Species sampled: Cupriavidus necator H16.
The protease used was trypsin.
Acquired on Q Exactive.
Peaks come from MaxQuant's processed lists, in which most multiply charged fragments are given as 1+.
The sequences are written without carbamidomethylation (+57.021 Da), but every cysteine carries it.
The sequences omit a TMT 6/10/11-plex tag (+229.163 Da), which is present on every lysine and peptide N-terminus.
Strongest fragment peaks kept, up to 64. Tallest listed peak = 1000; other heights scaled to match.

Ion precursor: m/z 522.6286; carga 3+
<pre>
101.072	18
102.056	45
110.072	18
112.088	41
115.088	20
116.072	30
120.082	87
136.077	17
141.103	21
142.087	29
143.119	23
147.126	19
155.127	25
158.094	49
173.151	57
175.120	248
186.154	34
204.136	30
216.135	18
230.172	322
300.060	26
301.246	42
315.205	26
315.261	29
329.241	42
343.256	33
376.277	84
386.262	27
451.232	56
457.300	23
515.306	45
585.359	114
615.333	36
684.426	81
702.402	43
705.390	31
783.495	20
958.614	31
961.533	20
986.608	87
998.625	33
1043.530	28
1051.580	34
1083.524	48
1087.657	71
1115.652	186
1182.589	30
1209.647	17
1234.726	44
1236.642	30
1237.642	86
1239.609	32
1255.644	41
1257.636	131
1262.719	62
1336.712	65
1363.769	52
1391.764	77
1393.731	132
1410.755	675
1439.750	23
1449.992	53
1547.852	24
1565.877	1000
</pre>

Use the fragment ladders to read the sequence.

The 3+ precursor ion, m/z 522.6286, has neutral mass 1564.864 Da.

y series, read from the C-terminus, starting from water plus a proton (19.018):
y1 175.120: +156.102 = R
y3 451.232: +276.112 = a mass that would fit E + F
y? 1051.580: +600.348 = a gap that this step does not resolve
y? 1237.642: +186.062 = a mass that would fit W, or A + D, or E + G
Going from the last y ion to the whole peptide (MH+): 328.23 = V with the terminal +229.16

b ions, from the N-terminus, starting at a proton (1.007):
b1 329.241: +328.234 = V with the terminal +229.16
b2 386.262: +57.021 = G
b3 515.306: +129.044 = E
b5 986.608: +471.302 = a mass that would fit K(+229.16) + N
b6 1115.652: +129.044 = E
b7 1262.719: +147.067 = F
b8 1391.764: +129.045 = E
Going from the last b ion to the whole peptide (MH+ minus water): 156.10 = R

That gives VGE[gap 471.302]EFER; these steps do not settle the rest.

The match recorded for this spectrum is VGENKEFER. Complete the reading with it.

471.302 = NK(+229.16) (calculated 471.301)
Its calculated mass is 1564.862 Da, and the precursor gives 1564.864.

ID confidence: high, 99%
Fragment matches:
- immonium E, 102.056
- immonium R-17, 112.088
- immonium F, 120.082
- y1-17, 158.094
- y1, 175.120
- cleaved tag, 230.172
- a1, 301.246
- b1, 329.241
- b2, 386.262
- y3, 451.232
- b3, 515.306
- a5, 958.614
- b5, 986.608
- y6, 1051.580
- a6, 1087.657
- b6, 1115.652
- a7, 1234.726
- y8, 1237.642
- b7, 1262.719
- a8, 1363.769
- b8, 1391.764
- parent, 1565.877